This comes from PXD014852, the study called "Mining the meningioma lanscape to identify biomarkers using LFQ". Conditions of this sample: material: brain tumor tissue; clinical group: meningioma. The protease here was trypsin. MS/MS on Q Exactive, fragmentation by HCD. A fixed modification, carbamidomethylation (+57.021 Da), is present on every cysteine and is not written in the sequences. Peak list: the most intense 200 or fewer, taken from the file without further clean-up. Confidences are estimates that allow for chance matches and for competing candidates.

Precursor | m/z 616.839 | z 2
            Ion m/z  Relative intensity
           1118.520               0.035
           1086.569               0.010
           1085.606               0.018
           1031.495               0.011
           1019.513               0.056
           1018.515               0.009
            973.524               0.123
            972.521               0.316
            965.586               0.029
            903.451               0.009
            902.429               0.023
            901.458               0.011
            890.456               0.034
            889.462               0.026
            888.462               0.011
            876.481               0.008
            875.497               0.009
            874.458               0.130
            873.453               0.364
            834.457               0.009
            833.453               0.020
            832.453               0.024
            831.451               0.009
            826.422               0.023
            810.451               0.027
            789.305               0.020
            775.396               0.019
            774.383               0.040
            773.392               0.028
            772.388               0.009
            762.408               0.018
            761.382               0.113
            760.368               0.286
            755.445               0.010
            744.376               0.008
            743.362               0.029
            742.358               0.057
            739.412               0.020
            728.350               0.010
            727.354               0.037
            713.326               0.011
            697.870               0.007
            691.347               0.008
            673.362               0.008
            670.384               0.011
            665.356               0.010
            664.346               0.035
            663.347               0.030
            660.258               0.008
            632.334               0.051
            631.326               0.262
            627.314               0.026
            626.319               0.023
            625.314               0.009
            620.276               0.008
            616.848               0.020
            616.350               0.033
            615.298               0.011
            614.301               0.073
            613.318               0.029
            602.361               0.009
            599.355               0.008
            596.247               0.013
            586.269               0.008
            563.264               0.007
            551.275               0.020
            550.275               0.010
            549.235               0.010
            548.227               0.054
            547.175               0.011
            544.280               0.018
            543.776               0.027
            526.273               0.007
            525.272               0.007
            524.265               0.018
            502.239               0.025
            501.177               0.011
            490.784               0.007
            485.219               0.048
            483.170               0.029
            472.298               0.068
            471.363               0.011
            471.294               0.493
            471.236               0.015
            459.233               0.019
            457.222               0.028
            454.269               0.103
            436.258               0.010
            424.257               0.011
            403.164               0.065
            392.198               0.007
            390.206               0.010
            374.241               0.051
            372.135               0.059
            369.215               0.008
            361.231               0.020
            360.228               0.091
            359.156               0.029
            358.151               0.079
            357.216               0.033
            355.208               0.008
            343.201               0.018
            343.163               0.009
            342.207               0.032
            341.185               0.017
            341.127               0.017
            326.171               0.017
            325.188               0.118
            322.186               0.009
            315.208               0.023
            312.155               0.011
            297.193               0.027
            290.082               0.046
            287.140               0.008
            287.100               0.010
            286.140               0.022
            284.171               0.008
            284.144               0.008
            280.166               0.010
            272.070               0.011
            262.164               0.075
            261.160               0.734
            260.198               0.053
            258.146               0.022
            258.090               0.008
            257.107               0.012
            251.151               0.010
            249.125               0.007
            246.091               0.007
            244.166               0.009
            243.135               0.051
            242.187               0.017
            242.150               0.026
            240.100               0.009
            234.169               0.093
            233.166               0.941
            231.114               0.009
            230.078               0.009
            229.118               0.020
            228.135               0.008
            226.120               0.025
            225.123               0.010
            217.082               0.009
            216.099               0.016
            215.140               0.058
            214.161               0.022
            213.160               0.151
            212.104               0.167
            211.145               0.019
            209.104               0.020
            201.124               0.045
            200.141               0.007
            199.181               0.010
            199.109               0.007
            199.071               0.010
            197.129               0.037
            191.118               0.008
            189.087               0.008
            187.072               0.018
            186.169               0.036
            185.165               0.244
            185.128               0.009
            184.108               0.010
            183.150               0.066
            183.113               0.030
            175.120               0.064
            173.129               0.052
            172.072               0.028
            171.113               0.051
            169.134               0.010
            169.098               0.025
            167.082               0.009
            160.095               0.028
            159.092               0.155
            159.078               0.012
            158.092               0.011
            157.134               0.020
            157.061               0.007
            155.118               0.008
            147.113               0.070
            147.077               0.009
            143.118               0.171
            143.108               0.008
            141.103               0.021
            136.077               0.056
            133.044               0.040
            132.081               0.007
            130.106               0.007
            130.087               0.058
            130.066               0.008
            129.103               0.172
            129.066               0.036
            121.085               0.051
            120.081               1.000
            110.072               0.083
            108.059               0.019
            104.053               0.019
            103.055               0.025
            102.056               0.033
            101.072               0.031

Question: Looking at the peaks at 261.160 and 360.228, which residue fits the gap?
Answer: The residue matching the gap of 99.068 is valine (V), residue mass 99.068.

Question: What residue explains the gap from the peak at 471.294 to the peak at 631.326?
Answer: The difference is 160.032, which corresponds to cysteine (C) with carbamidomethylation, residue mass 160.031.

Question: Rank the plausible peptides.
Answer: FLVLECPNLK
Confidence: 99%

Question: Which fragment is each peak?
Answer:
* 147.113 = y1 +K
* 260.198 = y2 +L
* 374.241 = y3 +N
* 471.294 = y4 +P
* 631.326 = y5 +C
* 760.368 = y6 +E
* 873.453 = y7 +L
* 972.521 = y8 +V
* 1085.606 = y9 +L
* 261.160 = b2 +FL
* 360.228 = b3 +V
* 602.361 = b5 +LE
* 1086.569 = b9
* 129.103 = y1-H2O
* 130.087 = y1-NH3
* 242.187 = y2-H2O
* 357.216 = y3-NH3
* 454.269 = y4-NH3
* 614.301 = y5-NH3
* 742.358 = y6-H2O
* 744.376 = b6-H2O
* 233.166 = a2
* 184.108 = int(PN-CO)
* 185.165 = int(LV-CO)
* 200.141 = int(NL-CO)
* 212.104 = int(PN)
* 213.160 = int(LV)
* 215.140 = int(LE-CO)
* 225.123 = int(LE-H2O)
* 228.135 = int(NL)
* 243.135 = int(LE)
* 258.090 = int(CP)
* 272.070 = int(EC-H2O)
* 290.082 = int(EC)
* 325.188 = int(PNL)
* 372.135 = int(CPN)
* 403.164 = int(LEC)
* 485.219 = int(CPNL)
* 501.177 = int(ECPN)
* 102.056 = imm. E
* 120.081 = imm. F
* 133.044 = imm. C(cam)
* 121.085 = imm. F+i
* 130.106 = y1-H2O+i
* 186.169 = int(LV-CO)+i
* 214.161 = int(LV)+i
* 234.169 = a2+i
* 262.164 = b2+i
* 361.231 = b3+i
* 472.298 = y4+i
* 632.334 = y5+i
* 743.362 = y6-H2O+i
* 874.458 = y7+i
* 973.524 = y8+i

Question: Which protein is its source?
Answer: Oligosaccharyltransferase complex subunit OSTC (OSTC, Q9NRP0), residues 9 to 18.

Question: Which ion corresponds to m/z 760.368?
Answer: m/z 760.368 = y6; the last 6 residues (ECPNLK), charge 1+.

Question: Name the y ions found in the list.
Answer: y1, y2, y3, y4, y5, y6, y7, y8 and y9.